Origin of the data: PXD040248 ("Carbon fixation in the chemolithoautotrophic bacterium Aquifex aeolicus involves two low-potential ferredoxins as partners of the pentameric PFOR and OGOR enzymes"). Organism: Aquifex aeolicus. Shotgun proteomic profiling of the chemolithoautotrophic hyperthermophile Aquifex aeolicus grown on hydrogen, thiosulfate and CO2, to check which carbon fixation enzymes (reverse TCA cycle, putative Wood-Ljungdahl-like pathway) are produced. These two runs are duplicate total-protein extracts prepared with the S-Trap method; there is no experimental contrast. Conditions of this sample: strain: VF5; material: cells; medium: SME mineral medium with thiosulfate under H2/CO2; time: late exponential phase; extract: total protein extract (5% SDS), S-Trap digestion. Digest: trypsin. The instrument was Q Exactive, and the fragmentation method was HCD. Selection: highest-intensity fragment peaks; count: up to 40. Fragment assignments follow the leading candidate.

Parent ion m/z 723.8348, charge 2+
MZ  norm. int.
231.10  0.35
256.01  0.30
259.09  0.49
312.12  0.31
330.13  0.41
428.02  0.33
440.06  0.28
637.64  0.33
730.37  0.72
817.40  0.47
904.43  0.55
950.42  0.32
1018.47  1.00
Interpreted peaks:
mz,ion
730.37,y6
817.40,y7 +S
904.43,y8 +S
1018.47,y9 +N
259.09,b2 +EE
330.13,b3 +A
312.12,b3-H2O
231.10,a2
Hits:
1. EEAVNSSPEELDK (0.99)
Calculated mass: 1445.6522 Da | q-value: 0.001 | Protein: HDOD domain-containing protein (aq_478, O66775) | Protein positions: 366-378 | Species: Aquifex aeolicus | Observed mass: 1445.655 Da | Order not fixed by the main ion series: P8-K13